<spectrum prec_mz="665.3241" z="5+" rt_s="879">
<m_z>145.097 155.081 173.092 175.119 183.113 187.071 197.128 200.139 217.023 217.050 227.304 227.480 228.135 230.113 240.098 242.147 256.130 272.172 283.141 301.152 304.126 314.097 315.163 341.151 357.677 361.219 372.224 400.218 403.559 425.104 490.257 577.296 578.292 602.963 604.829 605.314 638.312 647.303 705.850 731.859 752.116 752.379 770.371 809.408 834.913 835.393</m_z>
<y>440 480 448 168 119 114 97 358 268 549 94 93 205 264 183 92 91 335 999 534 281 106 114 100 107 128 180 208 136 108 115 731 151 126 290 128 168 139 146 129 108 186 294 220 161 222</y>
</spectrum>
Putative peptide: ATQVGEKPAKDESANQEESDARVPAHSESVR [high]
Molecular formula: C135H220N44O54 | Calculated mass: 3321.5822 Da | Bonds covered: 12 of 30 | Protein match: Vasodilator-stimulated phosphoprotein (VASP, Q2TA49) | Order not shown by the fragments: A1-T2, G5-Q16, S19-D20, A21-A25, S29-V30
Assigned peaks: 175.119 [y1]; 361.219 [y3]; 490.257 [y4]; 577.296 [y5]; 357.677 [y6(2+)]; 604.829 [y11(2+)]; 403.559 [y11(3+)]; 705.850 [y13(2+)]; 770.371 [y14(2+)]; 834.913 [y15(2+)]; 173.092 [b2]; 301.152 [b3]; 400.218 [b4]; 638.312 [b18(3+)]; 155.081 [b2-H2O]; 283.141 [b3-H2O]; 145.097 [a2]; 372.224 [a4]; 187.071 [internal-GE]; 197.128 [internal-VP]; 200.139 [internal-AK]; 228.135 [internal-QV]; 230.113 [internal-TQ]

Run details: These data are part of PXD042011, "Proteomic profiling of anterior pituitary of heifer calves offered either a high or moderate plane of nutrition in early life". In terms of species, the sample is from Bos taurus. The study asks how an enhanced plane of nutrition in early life affects the anterior pituitary proteome of heifer calves. Calves were fed a high or moderate plane of nutrition from 3 to 21 weeks of age. Anterior pituitary tissue was then harvested for label-free proteomics. Enzymatic digestion was performed using trypsin. The instrument in this experiment was Q Exactive HF; ions were fragmented by HCD.